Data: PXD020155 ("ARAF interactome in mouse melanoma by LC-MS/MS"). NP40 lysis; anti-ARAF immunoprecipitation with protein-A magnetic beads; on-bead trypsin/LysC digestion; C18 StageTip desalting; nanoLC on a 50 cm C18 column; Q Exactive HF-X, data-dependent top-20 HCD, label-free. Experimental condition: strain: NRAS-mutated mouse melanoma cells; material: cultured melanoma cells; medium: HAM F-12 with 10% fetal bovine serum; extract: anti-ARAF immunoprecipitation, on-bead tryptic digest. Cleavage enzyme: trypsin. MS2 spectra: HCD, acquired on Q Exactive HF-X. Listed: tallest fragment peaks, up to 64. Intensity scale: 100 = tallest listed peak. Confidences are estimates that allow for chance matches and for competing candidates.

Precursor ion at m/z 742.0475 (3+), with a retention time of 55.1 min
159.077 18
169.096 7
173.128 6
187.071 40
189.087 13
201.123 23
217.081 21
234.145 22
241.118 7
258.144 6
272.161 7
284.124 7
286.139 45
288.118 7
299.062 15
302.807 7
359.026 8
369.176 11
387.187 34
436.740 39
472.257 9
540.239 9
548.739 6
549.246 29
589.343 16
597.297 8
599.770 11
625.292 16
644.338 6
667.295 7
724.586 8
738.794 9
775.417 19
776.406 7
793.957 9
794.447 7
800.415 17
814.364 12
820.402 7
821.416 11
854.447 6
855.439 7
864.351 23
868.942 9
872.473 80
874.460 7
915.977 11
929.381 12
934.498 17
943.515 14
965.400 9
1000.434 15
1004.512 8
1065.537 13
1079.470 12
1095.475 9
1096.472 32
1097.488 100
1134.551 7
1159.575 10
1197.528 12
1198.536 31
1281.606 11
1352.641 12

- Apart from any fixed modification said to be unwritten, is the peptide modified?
  No modification to report.

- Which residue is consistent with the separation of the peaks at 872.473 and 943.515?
  The spacing of 71.042 matches alanine (A), whose residue mass is 71.037.

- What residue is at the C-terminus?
  That is lysine (K).

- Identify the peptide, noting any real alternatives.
  SEASLHPVLMSEAPWNTRAK
Estimated confidence: 0.99

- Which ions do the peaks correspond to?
  189.087 is a2, 201.123 is y2-NH3, 217.081 is b2, 272.161 is int(ASL), 288.118 is b3, 436.740 is y7^2, 472.257 is y8^2, 589.343 is y5, 597.297 is a6, 625.292 is b6, 775.417 is y6, 800.415 is y14^2, 821.416 is b8, 854.447 is y7-H2O, 855.439 is y7-NH3, 868.942 is y15^2, 872.473 is y7, 934.498 is b9, 943.515 is y8, 1004.512 is y18^2, 1065.537 is b10, 1134.551 is b11-H2O, 1159.575 is y10, 1281.606 is b12, 1352.641 is b13

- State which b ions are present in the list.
  b2, b3, b6, b8, b9, b10, b12 and b13.